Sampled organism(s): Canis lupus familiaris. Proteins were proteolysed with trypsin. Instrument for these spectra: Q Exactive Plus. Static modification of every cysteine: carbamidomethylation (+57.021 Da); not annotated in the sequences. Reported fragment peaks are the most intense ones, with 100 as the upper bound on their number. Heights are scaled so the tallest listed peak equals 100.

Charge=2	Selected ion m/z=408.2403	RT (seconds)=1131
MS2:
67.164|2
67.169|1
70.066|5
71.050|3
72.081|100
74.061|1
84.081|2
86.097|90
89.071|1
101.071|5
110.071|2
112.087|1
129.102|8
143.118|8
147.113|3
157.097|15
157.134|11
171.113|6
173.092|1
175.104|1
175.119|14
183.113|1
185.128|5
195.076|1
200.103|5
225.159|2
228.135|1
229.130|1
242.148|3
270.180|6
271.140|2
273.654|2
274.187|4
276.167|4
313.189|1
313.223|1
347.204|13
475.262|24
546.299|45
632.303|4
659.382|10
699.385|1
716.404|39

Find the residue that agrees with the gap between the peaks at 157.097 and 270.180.
Peak-to-peak difference 113.083; matches leucine or isoleucine (L/I), residue mass 113.084.

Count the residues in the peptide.
8 residues in total.

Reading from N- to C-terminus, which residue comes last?
Arginine, written R.

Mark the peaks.
175.119 y1; 276.167 y2; 347.204 y3; 475.262 y4; 546.299 y5; 273.654 y5^2; 659.382 y6; 716.404 y7; 157.097 b2; 270.180 b3; 229.130 y4-18^2; 699.385 y7-17; 129.102 a2; 143.118 internal-GL-28; 157.134 internal-LA-28; 171.113 internal-GL; 173.092 internal-AT; 185.128 internal-LA; 200.103 internal-AQ; 242.148 internal-GLA; 271.140 internal-AQA; 313.189 internal-LAQ; 72.081 Imm-V; 74.061 Imm-T; 86.097 Imm-L/I; 101.071 Imm-Q; 112.087 Imm-R-17

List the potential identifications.
1) VGLAQATR (prob. 99%)

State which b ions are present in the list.
b2 and b3.

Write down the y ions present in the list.
y1, y2, y3, y4, y5, y6 and y7.

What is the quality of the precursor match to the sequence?
Calculation gives m/z 408.2403, hence an error of -0.1 ppm.